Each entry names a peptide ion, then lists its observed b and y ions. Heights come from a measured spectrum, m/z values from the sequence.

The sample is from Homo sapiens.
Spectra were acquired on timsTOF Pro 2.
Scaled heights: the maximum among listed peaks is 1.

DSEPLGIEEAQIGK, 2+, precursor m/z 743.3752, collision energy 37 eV
317.218 -- 1.00 "y3"
445.277 -- 0.82 "y4"
429.162 -- 0.64 "b4"
645.357 -- 0.64 "y6"
887.483 -- 0.64 "y8"
944.505 -- 0.62 "y9"
516.314 -- 0.60 "y5"
774.399 -- 0.58 "y7"
1057.589 -- 0.52 "y10"
712.351 -- 0.47 "b7"
1154.642 -- 0.44 "y11"
599.267 -- 0.43 "b6"

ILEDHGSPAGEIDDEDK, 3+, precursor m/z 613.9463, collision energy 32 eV
489.238 -- 1.00 "b10^2"
734.320 -- 0.83 "y6"
391.182 -- 0.70 "y3"
460.727 -- 0.68 "b9^2"
920.384 -- 0.53 "y8"
1088.474 -- 0.50 "y10"
621.236 -- 0.50 "y5"
863.874 -- 0.50 "y16^2"
752.357 -- 0.48 "b7"
920.447 -- 0.46 "b9"
665.325 -- 0.40 "b6"
991.421 -- 0.40 "y9"
807.332 -- 0.38 "y15^2"
863.363 -- 0.38 "y7"
506.209 -- 0.36 "y4"
608.304 -- 0.34 "b5"
667.815 -- 0.29 "b13^2"
1232.528 -- 0.19 "y12"
977.469 -- 0.17 "b10"
1106.511 -- 0.09 "b11"

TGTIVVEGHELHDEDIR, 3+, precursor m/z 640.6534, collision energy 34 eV
288.203 -- 1.00 "y2"
774.376 -- 0.86 "y13^2"
724.842 -- 0.84 "y12^2"
610.786 -- 0.61 "y10^2"
897.442 -- 0.58 "y7"
784.358 -- 0.56 "y6"
647.299 -- 0.46 "y5"
582.276 -- 0.43 "y9^2"
1026.485 -- 0.38 "y8"
830.918 -- 0.37 "y14^2"
675.308 -- 0.33 "y11^2"
373.208 -- 0.33 "b4"
532.273 -- 0.32 "y4"
403.230 -- 0.27 "y3"
260.124 -- 0.21 "b3"
571.345 -- 0.19 "b6"
392.683 -- 0.13 "y6^2"
694.844 -- 0.12 "b13^2"
472.277 -- 0.10 "b5"
816.879 -- 0.10 "b15^2"
1448.676 -- 0.09 "y12"
759.365 -- 0.09 "b14^2"
873.421 -- 0.09 "b16^2"
881.442 -- 0.08 "y15^2"
637.330 -- 0.08 "b12^2"
1349.608 -- 0.07 "y11"
1163.544 -- 0.06 "y9"
324.153 -- 0.06 "y5^2"
449.225 -- 0.05 "y7^2"
1023.511 -- 0.03 "b10"
909.953 -- 0.03 "y16^2"
1220.565 -- 0.03 "y10"
1136.595 -- 0.03 "b11"
1547.745 -- 0.03 "y13"

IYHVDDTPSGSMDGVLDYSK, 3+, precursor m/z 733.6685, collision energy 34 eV
678.311 -- 1.00 "y13^2"
787.843 -- 0.71 "b15^2"
513.282 -- 0.51 "b4"
709.798 -- 0.44 "b13^2"
781.409 -- 0.43 "y7"
844.384 -- 0.43 "b7"
896.436 -- 0.43 "y8"
1027.476 -- 0.41 "y9"
743.336 -- 0.40 "b6"
1172.522 -- 0.38 "b11"
652.285 -- 0.34 "b12^2"
1171.530 -- 0.32 "y11"
1028.468 -- 0.26 "b9"
844.385 -- 0.18 "b16^2"
1114.509 -- 0.06 "y10"
1475.611 -- 0.06 "b14"

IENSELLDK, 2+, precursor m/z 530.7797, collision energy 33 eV
704.383 -- 1.00 "y6"
818.425 -- 0.82 "y7"
243.134 -- 0.64 "b2"
914.447 -- 0.63 "b8"
573.251 -- 0.50 "b5"
799.420 -- 0.43 "b7"
488.308 -- 0.30 "y4"
444.209 -- 0.23 "b4"
947.468 -- 0.21 "y8"

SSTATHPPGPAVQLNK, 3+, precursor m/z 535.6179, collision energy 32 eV
385.232 -- 1.00 "y7^2"
261.156 -- 0.92 "y2"
579.325 -- 0.87 "y11^2"
715.891 -- 0.85 "y14^2"
1020.584 -- 0.71 "y10"
665.367 -- 0.64 "y13^2"
502.298 -- 0.59 "y4"
672.404 -- 0.59 "y6"
826.478 -- 0.53 "y8"
601.367 -- 0.41 "y5"
923.531 -- 0.39 "y9"
769.457 -- 0.35 "y7"

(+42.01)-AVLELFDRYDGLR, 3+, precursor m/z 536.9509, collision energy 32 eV
632.814 -- 1.00 "b10^2"
1154.595 -- 0.98 "y9"
698.865 -- 0.88 "y11^2"
390.212 -- 0.83 "y6^2"
642.323 -- 0.82 "y10^2"
1283.638 -- 0.46 "y10"
1396.722 -- 0.45 "y11"

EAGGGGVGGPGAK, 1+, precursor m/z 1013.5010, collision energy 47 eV
486.267 -- 1.00 "y6"
642.357 -- 0.86 "y8"
884.458 -- 0.73 "y12"
867.396 -- 0.63 "b12"
372.224 -- 0.62 "y4"
813.421 -- 0.57 "y11"
585.263 -- 0.50 "b8"
585.336 -- 0.44 "y7"
528.241 -- 0.33 "b7"
699.378 -- 0.30 "y9"
429.246 -- 0.27 "y5"

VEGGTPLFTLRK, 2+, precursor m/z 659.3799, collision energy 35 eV
664.414 -- 1.00 "y5"
874.551 -- 0.91 "y7"
975.599 -- 0.86 "y8"
1089.641 -- 0.77 "y10"
444.209 -- 0.75 "b5"
229.118 -- 0.70 "b2"
286.140 -- 0.60 "b3"
517.346 -- 0.54 "y4"
654.346 -- 0.47 "b7"
777.498 -- 0.44 "y6"
902.462 -- 0.35 "b9"
1032.620 -- 0.26 "y9"
1218.684 -- 0.17 "y11"

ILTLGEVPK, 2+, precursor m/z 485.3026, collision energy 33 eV
328.223 -- 1.00 "b3"
529.298 -- 0.87 "y5"
472.277 -- 0.77 "y4"
244.166 -- 0.66 "y2"
227.175 -- 0.58 "b2"
343.234 -- 0.41 "y3"
743.430 -- 0.34 "y7"
856.514 -- 0.33 "y8"
642.382 -- 0.32 "y6"

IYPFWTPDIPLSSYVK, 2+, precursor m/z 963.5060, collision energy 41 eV
808.403 -- 1.00 "b6"
1118.609 -- 0.89 "y10"
707.355 -- 0.83 "b5"
374.207 -- 0.70 "b3"
793.445 -- 0.56 "y7"
1405.736 -- 0.48 "y12"
1021.556 -- 0.47 "y9"
696.393 -- 0.31 "y6"
1133.567 -- 0.26 "b9"
1219.657 -- 0.24 "y11"
906.529 -- 0.21 "y8"
1430.735 -- 0.12 "b12"
583.309 -- 0.10 "y5"

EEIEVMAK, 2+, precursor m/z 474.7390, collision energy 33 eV
577.301 -- 1.00 "y5"
690.385 -- 0.95 "y6"
349.190 -- 0.87 "y3"
501.219 -- 0.83 "b4"
448.259 -- 0.71 "y4"
600.288 -- 0.69 "b5"
819.428 -- 0.28 "y7"
372.177 -- 0.27 "b3"

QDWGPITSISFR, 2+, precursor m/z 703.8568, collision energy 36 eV
487.194 -- 1.00 "b4"
430.172 -- 0.88 "b3"
1232.595 -- 0.72 "b11"
920.520 -- 0.71 "y8"
409.219 -- 0.64 "y3"
977.541 -- 0.63 "y9"
710.383 -- 0.45 "y6"
522.303 -- 0.39 "y4"
823.467 -- 0.34 "y7"
322.187 -- 0.31 "y2"
609.336 -- 0.30 "y5"
1278.648 -- 0.16 "y11"
1163.621 -- 0.13 "y10"
584.246 -- 0.07 "b5"

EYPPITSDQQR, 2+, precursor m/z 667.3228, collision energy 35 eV
847.427 -- 1.00 "y7"
734.343 -- 0.74 "y6"
633.295 -- 0.71 "y5"
944.480 -- 0.59 "y8"
1041.532 -- 0.24 "y9"